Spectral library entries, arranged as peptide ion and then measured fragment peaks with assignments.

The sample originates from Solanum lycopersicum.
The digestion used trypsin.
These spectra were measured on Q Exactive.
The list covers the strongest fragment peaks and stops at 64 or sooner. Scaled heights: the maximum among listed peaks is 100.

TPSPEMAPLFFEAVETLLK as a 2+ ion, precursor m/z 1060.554
120.081 15 Imm-F
129.103 3 y1-H2O
130.086 5 y1-NH3
147.113 7 y1
155.070 25
171.113 23 a2
185.092 5 PS internal
199.108 39 b2
211.144 4 PL internal
225.998 5
227.102 22 PE internal
260.198 14 y2
268.130 5 b3-H2O
286.140 14 b3
314.135 12 SPE internal
358.141 23 PEM internal
373.283 5 y3
375.168 4
383.194 5 b4
401.185 4
411.192 4
429.182 18 PEMA internal
474.330 6 y4
488.220 4
512.233 13 b5
516.210 6
542.227 4 PSPEM internal
567.276 6
603.371 11 y5
610.300 7
613.263 4 PSPEMA internal
634.324 4 PLFFE internal
639.322 4 PEMAPL internal
674.319 17
696.306 18 b7-H2O
702.435 5 y6
704.418 4
705.362 7 PLFFEA internal
709.832 7
714.314 20 b7
773.467 12
786.399 5
804.427 6
902.518 7 y8
906.490 5
917.989 5 y16++
918.486 7 y16++ 13C
933.469 5
1016.501 6
1019.597 4
1034.517 6
1049.587 13 y9
1071.519 6 b10
1072.519 6 b10 13C
1196.657 18 y10
1406.796 100 y12
1477.825 31 y13
1608.862 12 y14
1834.973 6 y16
1922.003 6 y17
Reliability: confident

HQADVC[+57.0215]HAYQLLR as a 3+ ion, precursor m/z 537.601
110.064 4
110.072 100 Imm-H
120.081 5
129.102 18
133.043 13 Imm-C(cam)
136.076 27 Imm-Y
141.066 4
147.113 7
149.045 7
155.093 15
167.055 30
168.056 7
175.119 22 y1
187.144 4
225.524 4
233.126 5
249.097 5 b2-NH3
266.125 8 b2
288.203 6 y2
297.119 4
299.062 60
300.063 63
301.058 27
329.180 4
345.976 5
359.028 6
360.029 6
415.038 7
416.037 29
452.188 5 b4
504.107 5
529.348 5 y4
551.265 5 b5
692.407 23 y5
711.292 13 b6
746.411 6 y6-NH3
763.450 33 y6
900.505 8 y7
901.496 6
960.477 5
1060.544 6 y8
Reliability: confident